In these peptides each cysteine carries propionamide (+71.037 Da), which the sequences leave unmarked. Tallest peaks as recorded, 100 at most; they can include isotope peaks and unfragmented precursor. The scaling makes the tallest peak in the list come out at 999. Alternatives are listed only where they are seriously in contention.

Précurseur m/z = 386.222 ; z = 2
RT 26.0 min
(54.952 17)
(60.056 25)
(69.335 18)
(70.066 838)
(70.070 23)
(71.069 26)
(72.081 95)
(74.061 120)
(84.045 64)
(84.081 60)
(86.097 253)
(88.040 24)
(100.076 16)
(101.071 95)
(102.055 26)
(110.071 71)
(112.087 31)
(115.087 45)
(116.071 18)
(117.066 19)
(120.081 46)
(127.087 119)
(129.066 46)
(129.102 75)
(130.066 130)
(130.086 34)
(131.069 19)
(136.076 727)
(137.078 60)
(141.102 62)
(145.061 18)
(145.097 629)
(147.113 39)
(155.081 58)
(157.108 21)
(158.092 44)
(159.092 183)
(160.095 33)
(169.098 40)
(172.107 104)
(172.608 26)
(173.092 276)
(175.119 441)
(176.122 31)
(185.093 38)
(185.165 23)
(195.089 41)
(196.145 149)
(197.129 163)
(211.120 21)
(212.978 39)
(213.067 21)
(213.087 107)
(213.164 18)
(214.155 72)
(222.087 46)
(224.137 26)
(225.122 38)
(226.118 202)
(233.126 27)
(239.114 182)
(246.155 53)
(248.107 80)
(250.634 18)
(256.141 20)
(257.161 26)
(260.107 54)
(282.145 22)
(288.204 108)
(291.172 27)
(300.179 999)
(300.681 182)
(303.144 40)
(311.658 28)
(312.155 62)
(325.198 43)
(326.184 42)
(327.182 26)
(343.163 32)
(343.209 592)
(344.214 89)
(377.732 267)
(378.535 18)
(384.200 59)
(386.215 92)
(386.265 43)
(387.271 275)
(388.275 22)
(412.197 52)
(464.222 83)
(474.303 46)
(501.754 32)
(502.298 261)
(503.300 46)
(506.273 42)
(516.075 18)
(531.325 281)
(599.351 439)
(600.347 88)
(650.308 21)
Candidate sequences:
#1 TAPDVLR (prob. 70%)
Neutral mass: 770.429 Da
Interpreted peaks: [(300.179, "y5++"), (70.066, "imm P"), (145.097, "a2"), (175.119, "y1"), (599.351, "y5"), (173.092, "b2"), (502.298, "y4"), (86.097, "imm L/I"), (300.681, "y5++ 13C"), (74.061, "a1"), (288.204, "y2"), (213.087, "internal PD"), (72.081, "imm V"), (312.155, "internal PDV"), (141.102, "internal AP-CO"), (155.081, "b2-H2O"), (503.300, "y4 13C"), (158.092, "y1-NH3"), (169.098, "internal AP"), (185.093, "internal PD-CO"), (176.122, "y1 13C"), (112.087, "imm R-NH3"), (291.172, "y5-H2O++"), (71.069, "imm P 13C"), (327.182, "y6-NH3++"), (88.040, "imm D"), (157.108, "y1-H2O")]
Apparently also in the isolation window: THPQWYPAR [z=3] - b2 239.114, y2 246.155, y3 343.209, b4 464.222, y4 506.273, b5 650.308

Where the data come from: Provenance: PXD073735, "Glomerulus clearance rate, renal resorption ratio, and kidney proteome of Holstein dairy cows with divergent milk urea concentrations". Species sampled: Bos taurus. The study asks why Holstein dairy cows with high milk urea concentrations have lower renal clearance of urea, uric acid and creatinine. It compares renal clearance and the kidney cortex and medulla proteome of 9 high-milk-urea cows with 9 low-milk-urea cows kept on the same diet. The sample: strain: German Holstein; material: kidney cortex and medulla; medium: total mixed ration, 15% crude protein. Digestion: trypsin. Measurements were performed with Q Exactive HF as the instrument.